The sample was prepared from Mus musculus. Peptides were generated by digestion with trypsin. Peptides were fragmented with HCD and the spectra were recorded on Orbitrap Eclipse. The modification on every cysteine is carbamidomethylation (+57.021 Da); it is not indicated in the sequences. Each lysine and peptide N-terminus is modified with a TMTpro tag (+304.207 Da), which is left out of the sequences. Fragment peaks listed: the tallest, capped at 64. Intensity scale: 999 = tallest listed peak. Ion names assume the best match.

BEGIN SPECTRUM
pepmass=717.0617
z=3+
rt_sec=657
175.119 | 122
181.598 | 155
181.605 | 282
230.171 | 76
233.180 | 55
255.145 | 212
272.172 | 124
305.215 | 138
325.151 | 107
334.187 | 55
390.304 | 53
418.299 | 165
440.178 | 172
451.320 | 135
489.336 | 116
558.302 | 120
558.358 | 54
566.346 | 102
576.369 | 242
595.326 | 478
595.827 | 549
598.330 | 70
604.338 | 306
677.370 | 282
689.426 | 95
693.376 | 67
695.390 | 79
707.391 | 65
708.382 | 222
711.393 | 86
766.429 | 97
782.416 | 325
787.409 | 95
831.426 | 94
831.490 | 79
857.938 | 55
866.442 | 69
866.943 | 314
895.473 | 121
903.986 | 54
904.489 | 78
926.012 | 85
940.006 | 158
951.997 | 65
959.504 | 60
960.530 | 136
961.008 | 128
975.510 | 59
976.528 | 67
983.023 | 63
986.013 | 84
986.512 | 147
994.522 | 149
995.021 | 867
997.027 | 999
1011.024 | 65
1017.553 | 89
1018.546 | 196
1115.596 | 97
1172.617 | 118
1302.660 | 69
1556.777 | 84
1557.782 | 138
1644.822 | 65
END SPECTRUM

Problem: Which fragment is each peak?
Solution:
ion	m/z
y1	175.119
y2	272.172
y6	598.330
y8	782.416
y12 2+	595.326
y16 2+	787.409
y18 2+	866.442
b1	418.299
b2	489.336
b3	576.369
b6	831.490
b7	960.530
b8	1017.553
b16 2+	903.986
y2-NH3	255.145
y10-NH3	1018.546
y11-NH3	1115.596
y11-NH3 2+	558.302
y12-NH3	1172.617
y16-NH3	1556.777
b3-H2O	558.358
b16-NH3 2+	895.473
a1	390.304
tag ion	305.215
y12 2+ isotope	595.827
b16 2+ isotope	904.489
y16-NH3 isotope	1557.782

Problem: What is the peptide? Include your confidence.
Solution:
* LASPSAEGPPRPSPGTAPR (99%)

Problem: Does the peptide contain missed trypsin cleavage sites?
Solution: None.

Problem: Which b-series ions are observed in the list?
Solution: b1, b2, b3, b6, b7, b8 and b16.

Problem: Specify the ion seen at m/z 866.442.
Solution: The ion y18 2+ accounts for m/z 866.442: the last 18 residues (ASPSAEGPPRPSPGTAPR), charge 2+.